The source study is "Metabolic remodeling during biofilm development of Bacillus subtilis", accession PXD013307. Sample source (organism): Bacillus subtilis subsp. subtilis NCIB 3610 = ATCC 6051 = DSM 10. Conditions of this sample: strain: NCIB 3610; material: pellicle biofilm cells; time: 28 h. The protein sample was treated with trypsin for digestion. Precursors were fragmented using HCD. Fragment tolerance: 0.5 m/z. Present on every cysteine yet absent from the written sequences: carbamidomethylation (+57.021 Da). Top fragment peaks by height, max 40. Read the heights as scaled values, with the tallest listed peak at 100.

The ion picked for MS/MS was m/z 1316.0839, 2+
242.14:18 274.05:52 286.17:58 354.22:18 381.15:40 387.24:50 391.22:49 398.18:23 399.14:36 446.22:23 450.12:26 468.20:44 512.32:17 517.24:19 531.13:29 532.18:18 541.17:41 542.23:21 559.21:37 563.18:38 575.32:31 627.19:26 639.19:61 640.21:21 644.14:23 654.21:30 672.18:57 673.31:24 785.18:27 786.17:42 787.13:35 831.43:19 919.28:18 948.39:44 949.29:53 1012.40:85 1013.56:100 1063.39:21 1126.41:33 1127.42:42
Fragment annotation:
391.22,y3
639.19,y5
786.17,y6
1012.40,y8
1126.41,y9
286.17,b3
399.14,b4
559.21,b5
672.18,b6
785.18,b7
381.15,b4-H2O
541.17,b5-H2O
654.21,b6-H2O
531.13,a5
644.14,a6
640.21,y5 13C
673.31,b6 13C
Matches:
1. EGVLCLLSDSTNSENPEFTM(ox)SER	good, 90%
Formula: C107H171N29O44S2 | Matched intensity: 48% | Bonds covered: 10 of 22 | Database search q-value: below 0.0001 | Taxon: Bacillus subtilis